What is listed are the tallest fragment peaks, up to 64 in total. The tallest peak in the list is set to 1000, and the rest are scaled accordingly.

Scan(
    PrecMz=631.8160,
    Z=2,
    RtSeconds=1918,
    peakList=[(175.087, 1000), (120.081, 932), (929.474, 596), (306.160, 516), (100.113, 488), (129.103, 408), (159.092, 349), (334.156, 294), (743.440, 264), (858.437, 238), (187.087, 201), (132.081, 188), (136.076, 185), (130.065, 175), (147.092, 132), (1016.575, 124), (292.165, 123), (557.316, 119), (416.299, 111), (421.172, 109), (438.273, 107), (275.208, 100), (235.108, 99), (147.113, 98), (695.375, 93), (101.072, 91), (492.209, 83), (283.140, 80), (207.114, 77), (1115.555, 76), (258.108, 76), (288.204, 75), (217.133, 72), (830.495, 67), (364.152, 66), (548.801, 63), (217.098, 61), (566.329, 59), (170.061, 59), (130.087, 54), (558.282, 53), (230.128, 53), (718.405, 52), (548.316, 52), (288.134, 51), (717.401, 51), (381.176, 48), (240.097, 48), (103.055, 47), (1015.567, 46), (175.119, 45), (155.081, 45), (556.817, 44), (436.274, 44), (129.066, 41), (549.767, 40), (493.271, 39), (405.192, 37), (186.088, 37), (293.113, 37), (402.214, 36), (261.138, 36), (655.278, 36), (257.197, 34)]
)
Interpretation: FWAYEQYKK, probability 99%
Modified residues: none
Chemical formula: C63H83N13O15
Mass error: +3.4 ppm
Cleavages seen: 8 of 8
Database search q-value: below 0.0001
Protein match: Mitochondrial adenyl nucleotide antiporter SLC25A24 (SLC25A24, Q6NUK1)
Species: Homo sapiens
Order not fixed by the main ion series: none
Assignments:
147.113 y1
275.208 y2
438.273 y3
566.329 y4
695.375 y5
858.437 y6
929.474 y7
1115.555 y8
558.282 y8 2+
334.156 b2
405.192 b3
129.103 y1-H2O
130.087 y1-NH3
257.197 y2-H2O
549.767 y8-NH3 2+
306.160 a2
207.114 int(AY-CO)
235.108 int(AY)
240.097 int(EQ-H2O)
258.108 int(EQ)
292.165 int(YK)
293.113 int(YE)
364.152 int(AYE)
421.172 int(YEQ)
492.209 int(AYEQ)
101.072 immonium Q
120.081 immonium F
136.076 immonium Y
159.092 immonium W

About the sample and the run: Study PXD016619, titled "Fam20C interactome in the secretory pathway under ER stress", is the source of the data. The material is from Homo sapiens. The study asks how the secretory pathway kinase Fam20C acts during ER stress. HepG2 cells expressing FLAG-tagged Fam20C were treated with DMSO or thapsigargin, and Fam20C-interacting proteins were immunoprecipitated and identified by LC-MS/MS. PDI immunoprecipitates were also analysed to map phosphorylation sites. Conditions of this sample: strain: HepG2; material: cells; genotype: FLAG-tagged Fam20C overexpression; extract: anti-FLAG immunoprecipitation, in-gel digest. The protease here was trypsin. The spectra come from Q Exactive, and fragmentation was by HCD.